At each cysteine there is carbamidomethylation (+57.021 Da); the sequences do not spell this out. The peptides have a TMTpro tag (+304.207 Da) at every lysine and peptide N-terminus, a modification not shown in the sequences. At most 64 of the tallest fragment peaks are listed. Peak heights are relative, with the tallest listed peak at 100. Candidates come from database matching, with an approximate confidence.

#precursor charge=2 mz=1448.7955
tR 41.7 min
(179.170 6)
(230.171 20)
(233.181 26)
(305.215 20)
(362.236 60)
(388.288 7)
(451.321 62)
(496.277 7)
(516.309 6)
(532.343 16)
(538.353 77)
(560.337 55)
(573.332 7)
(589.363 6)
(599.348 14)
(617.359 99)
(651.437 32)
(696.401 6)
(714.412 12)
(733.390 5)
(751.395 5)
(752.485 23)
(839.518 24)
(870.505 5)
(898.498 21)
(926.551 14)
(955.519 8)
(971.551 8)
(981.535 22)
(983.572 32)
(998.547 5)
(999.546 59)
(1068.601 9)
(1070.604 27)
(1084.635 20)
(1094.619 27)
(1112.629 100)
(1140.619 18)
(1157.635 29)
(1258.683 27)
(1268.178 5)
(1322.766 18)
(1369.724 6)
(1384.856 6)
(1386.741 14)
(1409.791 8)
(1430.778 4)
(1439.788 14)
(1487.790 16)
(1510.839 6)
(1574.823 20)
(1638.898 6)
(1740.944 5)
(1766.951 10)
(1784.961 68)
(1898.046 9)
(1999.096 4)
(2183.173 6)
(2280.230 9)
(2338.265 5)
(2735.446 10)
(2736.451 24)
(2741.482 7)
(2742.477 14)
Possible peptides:
#1 GPTGPPSTLPLSTQTSSGSSTLSK [confident]
Mods: only the fixed ones
Precursor error: +2.7 ppm
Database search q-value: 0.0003
Order taken from the database: P2-T3, P6-S7, P10-L11
Marked peaks: 305.22 is cleaved tag | 362.24 is b1 | 451.32 is y1 | 496.28 is internal PPSTL | 532.34 is a3 | 538.35 is y2 | 560.34 is b3 | 589.36 is a4 | 599.35 is b4-H2O | 617.36 is b4 | 651.44 is y3 | 696.40 is b5-H2O | 714.41 is b5 | 752.49 is y4 | 839.52 is y5 | 870.51 is a7 | 898.50 is b7 | 926.55 is y6 | 971.55 is a8 | 981.54 is b8-H2O | 983.57 is y7 | 999.55 is b8 | 1070.60 is y8 | 1084.64 is a9 | 1094.62 is b9-H2O | 1112.63 is b9 | 1140.62 is y20++ | 1157.64 is y9 | 1258.68 is y10 | 1268.18 is y23++ | 1322.77 is b11 | 1369.72 is y11-NH3 | 1386.74 is y11 | 1409.79 is b12 | 1439.79 is p-H2O++ | 1487.79 is y12 | 1510.84 is b13 | 1574.82 is y13 | 1638.90 is b14 | 1766.95 is y15-H2O | 1784.96 is y15 | 1898.05 is y16 | 1999.10 is y17 | 2183.17 is y19 | 2280.23 is y20

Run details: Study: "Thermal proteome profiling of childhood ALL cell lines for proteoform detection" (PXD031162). Biological source: Homo sapiens. Sample conditions: material: cells; health: childhood B cell precursor acute lymphoblastic leukemia; extract: soluble protein after heat treatment; fraction: 57. Peptides were generated by digestion with trypsin. The peptide ions were fragmented by HCD; the mass spectrometer was Q Exactive HF.